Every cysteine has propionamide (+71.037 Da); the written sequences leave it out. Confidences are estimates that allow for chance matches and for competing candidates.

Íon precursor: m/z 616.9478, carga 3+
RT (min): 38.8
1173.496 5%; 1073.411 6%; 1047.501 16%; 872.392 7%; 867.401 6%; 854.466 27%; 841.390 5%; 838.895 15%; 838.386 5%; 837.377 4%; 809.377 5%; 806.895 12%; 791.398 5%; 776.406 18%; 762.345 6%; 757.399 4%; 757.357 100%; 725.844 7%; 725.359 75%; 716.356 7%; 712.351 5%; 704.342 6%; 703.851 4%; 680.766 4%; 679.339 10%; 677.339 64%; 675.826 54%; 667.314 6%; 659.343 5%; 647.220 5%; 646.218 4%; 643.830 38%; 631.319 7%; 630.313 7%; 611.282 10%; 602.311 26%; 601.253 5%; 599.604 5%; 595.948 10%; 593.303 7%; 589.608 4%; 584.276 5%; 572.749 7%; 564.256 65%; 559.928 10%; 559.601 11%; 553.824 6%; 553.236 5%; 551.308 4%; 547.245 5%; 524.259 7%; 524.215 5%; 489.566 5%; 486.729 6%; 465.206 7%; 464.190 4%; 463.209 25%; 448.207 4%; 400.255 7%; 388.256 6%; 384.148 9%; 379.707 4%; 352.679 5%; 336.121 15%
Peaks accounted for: y3 at 463.21 | y4 at 564.26 | y5 at 677.34 | y6 at 776.41 | y8 at 1047.50 | y8++ at 524.26 | y9++ at 602.31 | y10++ at 675.83 | y11++ at 757.36 | y12++ at 838.90 | y13++ at 867.40 | b3 at 336.12 | b5 at 646.22 | b8 at 1073.41 | y5-H2O at 659.34 | y6-H2O++ at 379.71 | y9-H2O++ at 593.30 | y10-CH4SO++ at 643.83 | y10-NH3++ at 667.31 | y11-CH4SO++ at 725.36 | y12-CH4SO++ at 806.90
Candidate sequences:
1. DGYYM(+15.99)RPCVLTNCR	almost certain, 99%
Calculated monoisotopic mass: 1847.8117 Da | Matched intensity: 67% | Bond coverage: 10 of 13 | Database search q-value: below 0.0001 | Species: Homo sapiens | Observed mass: 1847.822 Da

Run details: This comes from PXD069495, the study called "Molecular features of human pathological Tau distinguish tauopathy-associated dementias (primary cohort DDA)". Taxonomy: Homo sapiens. The sample: material: cerebral cortex; clinical group: Alzheimer disease; extract: sarkosyl-insoluble fraction. Digestion: trypsin. Instrument: timsTOF Pro.